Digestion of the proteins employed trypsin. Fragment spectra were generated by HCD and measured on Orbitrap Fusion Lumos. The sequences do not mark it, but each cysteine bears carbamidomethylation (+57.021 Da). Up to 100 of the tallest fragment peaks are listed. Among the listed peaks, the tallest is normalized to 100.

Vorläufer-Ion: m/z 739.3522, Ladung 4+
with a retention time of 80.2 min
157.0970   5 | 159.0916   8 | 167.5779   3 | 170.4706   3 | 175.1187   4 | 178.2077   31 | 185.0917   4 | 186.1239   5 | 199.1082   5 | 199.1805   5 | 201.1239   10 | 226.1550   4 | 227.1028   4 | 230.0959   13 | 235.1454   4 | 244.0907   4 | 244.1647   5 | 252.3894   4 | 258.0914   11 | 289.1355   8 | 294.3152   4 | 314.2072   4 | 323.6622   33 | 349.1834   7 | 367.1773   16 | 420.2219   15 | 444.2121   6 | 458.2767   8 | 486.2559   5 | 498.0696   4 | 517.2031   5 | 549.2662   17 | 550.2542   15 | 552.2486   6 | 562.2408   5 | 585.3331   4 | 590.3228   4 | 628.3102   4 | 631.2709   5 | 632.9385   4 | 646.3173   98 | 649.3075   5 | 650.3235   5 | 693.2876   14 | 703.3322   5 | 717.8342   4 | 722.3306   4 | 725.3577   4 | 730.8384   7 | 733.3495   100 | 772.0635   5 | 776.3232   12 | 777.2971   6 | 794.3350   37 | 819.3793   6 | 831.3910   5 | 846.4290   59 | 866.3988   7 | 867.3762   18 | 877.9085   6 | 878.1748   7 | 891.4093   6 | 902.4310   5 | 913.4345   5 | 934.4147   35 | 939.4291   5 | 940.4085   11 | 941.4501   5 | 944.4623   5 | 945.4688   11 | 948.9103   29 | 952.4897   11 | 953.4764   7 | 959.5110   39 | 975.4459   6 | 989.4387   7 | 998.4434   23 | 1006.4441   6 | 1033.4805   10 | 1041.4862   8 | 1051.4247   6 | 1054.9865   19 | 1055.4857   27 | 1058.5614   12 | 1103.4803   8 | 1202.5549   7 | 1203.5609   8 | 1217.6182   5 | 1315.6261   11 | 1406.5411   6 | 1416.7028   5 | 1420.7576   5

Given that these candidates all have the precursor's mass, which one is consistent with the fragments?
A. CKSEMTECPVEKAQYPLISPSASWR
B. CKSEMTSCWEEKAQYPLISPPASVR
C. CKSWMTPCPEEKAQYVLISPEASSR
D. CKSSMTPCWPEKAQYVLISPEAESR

It's C: CKSWMTPCPEEKAQYVLISPEASSR. b and y ion matches: 3 for A, 2 for B, 24 for C and 3 for D.

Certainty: confident
Explained peaks:
m/z 733.3495: y7
m/z 646.3173: y6
m/z 846.4290: y8
m/z 959.5110: y9
m/z 794.3350: b6
m/z 323.6622: y6++
m/z 948.9103: b15++
m/z 1055.4857: b17++ isotope
m/z 998.4434: b16++
m/z 1054.9865: b17++
m/z 867.3762: b14++
m/z 549.2662: y5
m/z 367.1773: y7++
m/z 420.2219: y4
m/z 693.2876: b5
m/z 230.0959: internal PC-CO
m/z 776.3232: b6-H2O
m/z 952.4897: y17++
m/z 258.0914: internal PC
m/z 940.4085: b15-NH3++
m/z 201.1239: internal IS
m/z 289.1355: b2
m/z 159.0916: Imm-W
m/z 1203.5609: b20++
m/z 989.4387: b16-H2O++
m/z 349.1834: y3
m/z 1406.5411: b11
m/z 777.2971: b6-NH3
m/z 1051.4247: b8
m/z 199.1082: internal TP
m/z 1420.7576: y13
m/z 517.2031: b8-H2O++
m/z 157.0970: internal SP-CO
m/z 562.2408: b4
m/z 175.1187: y1
m/z 227.1028: internal PE
m/z 628.3102: y6-H2O
m/z 632.9385: b15+++
m/z 185.0917: internal SP
m/z 314.2072: internal LIS